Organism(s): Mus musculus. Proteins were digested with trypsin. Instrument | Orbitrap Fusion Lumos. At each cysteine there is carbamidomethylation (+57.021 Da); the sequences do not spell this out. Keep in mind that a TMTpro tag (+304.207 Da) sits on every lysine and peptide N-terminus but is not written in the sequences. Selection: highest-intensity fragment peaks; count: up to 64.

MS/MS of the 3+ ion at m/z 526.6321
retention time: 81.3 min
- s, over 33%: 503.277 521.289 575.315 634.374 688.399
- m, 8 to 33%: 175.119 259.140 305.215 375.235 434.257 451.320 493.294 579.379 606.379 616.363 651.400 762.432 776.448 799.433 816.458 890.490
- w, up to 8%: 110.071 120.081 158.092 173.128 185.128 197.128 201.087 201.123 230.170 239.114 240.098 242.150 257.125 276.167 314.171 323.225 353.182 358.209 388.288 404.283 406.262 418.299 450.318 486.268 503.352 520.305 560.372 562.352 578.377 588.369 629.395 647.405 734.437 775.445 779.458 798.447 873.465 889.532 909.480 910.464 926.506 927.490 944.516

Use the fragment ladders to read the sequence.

The precursor at m/z 526.6321, charge 3+, has a neutral mass of 1576.874 Da.

y ladder (C-terminus first), start = water + proton (19.018):
y1 175.119: +156.101 = R
y2 276.167: +101.048 = T
y3 375.235: +99.068 = V
y5 575.315: +200.080 = a gap that may be A + E (this step gives no order)
y6 688.399: +113.084 = L/I
y7 816.458: +128.059 = Q
y8 944.516: +128.058 = Q
The whole peptide (MH+) lies 633.37 above the last y ion, matching residues not identified by this step

b ladder, read from the N-terminal end, beginning with a proton (1.007):
b1 434.257: +433.250 = E with the terminal +304.21
b2 521.289: +87.032 = S
b3 634.374: +113.085 = L/I
b4 762.432: +128.058 = Q
b5 890.490: +128.058 = Q

That gives ESLQQL{200.080}VTR; these steps do not settle the rest. Read L as L or I.

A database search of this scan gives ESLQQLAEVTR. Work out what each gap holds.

200.080 Da is AE, whose residues add up to 200.080.
Calculated mass 1576.875 Da; observed 1576.874 Da.

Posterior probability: 99%
Fragment annotation: 158.092 = y1-NH3 | 173.128 = int SL-CO | 175.119 = y1 | 185.128 = int LA | 201.087 = int AE | 201.123 = int SL | 242.150 = int LQ | 257.125 = int QQ | 259.140 = y2-NH3 | 276.167 = y2 | 305.215 = tag ion | 314.171 = int LAE | 358.209 = y3-NH3 | 375.235 = y3 | 406.262 = a1 | 434.257 = b1 | 486.268 = y4-H2O | 493.294 = a2 | 503.277 = b2-H2O | 521.289 = b2 | 575.315 = y5 | 606.379 = a3 | 616.363 = b3-H2O | 634.374 = b3 | 688.399 = y6 | 734.437 = a4 | 762.432 = b4 | 798.447 = y7-H2O | 799.433 = y7-NH3 | 816.458 = y7 | 873.465 = b5-NH3 | 890.490 = b5 | 926.506 = y8-H2O | 927.490 = y8-NH3 | 944.516 = y8